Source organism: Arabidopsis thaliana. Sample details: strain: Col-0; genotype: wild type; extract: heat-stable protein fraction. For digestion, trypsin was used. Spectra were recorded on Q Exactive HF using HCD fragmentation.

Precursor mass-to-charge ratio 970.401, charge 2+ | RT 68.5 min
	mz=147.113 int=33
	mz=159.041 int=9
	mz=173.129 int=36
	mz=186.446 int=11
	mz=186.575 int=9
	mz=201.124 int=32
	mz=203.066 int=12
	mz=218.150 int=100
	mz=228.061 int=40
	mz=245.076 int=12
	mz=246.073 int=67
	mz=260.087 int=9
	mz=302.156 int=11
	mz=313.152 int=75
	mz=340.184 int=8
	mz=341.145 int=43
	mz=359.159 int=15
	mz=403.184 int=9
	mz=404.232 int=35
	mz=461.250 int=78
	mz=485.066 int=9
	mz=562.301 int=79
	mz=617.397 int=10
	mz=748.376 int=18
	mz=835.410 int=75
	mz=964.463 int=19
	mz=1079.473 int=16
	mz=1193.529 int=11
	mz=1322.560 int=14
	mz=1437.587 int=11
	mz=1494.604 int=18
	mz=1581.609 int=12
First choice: [Carbamyl]-DSLSGDENDESWTGWAK 0.90
Matched intensity: 79% | Backbone bonds with an ion: 16 of 16 | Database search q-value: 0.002
Identified fragments:
mz,ion
218.15,y2
562.30,y5
461.25,y4
835.41,y7
246.07,b2
341.15,b3-18
228.06,b2-18
404.23,y3
147.11,y1
201.12,y2-17
964.46,y8
1494.60,y13
748.38,y6
1079.47,y9
359.16,b3
1322.56,y11
245.08,internal DE
1437.59,y12
1193.53,y10
159.04,b1
260.09,internal SGD